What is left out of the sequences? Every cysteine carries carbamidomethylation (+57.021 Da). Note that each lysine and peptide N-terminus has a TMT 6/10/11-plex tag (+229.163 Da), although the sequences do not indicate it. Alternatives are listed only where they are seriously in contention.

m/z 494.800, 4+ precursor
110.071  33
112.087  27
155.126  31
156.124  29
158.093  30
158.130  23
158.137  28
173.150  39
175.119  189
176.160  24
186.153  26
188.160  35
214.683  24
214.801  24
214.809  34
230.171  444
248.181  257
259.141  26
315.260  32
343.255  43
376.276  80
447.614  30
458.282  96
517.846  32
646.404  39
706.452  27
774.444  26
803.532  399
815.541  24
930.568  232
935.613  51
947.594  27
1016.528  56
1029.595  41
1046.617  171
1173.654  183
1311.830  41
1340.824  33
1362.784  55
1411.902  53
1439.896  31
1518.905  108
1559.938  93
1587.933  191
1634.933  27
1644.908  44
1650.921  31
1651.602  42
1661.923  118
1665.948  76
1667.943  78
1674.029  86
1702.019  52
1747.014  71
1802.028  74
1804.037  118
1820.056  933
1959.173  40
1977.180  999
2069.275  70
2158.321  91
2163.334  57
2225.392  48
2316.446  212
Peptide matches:
  IDKDQDGKITR	99%
Elemental formula: C77[13C]12H153N20[15N]3O26
Calculated monoisotopic mass: 1975.1671 Da
Matched intensity: 34%
Backbone bonds with an ion: 7 of 10
Order taken from the database: Q5-D6, G7-K8, I9-T10
Peak annotations: {"imm(R-NH3)": 112.087, "y1-NH3": 158.093, "y1": 175.119, "cleaved tag": 230.171, "y2-NH3": 259.141, "a1": 315.260, "b1": 343.255, "b2": 458.282, "y5": 803.532, "b3": 815.541, "b4": 930.568, "y7-NH3": 1029.595, "y7": 1046.617, "b6": 1173.654, "y9": 1518.905, "a8": 1559.938, "b8": 1587.933}

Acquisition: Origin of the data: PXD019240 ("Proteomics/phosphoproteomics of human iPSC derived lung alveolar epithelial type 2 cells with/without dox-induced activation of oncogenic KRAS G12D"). Species of origin: Homo sapiens. Sample details: strain: iPSC line with NKX2-1 GFP and SFTPC tdTomato reporters; material: iPSC-derived alveolar epithelial type 2 cells; genotype: doxycycline-inducible KRAS G12D in AAVS1; extract: whole proteome; tmt mix: doxycycline vs vehicle. The digest was prepared with trypsin. Instrument for these spectra: Q Exactive HF-X. Processing: isotope clusters collapsed and converted to charge 1; other peaks left as measured.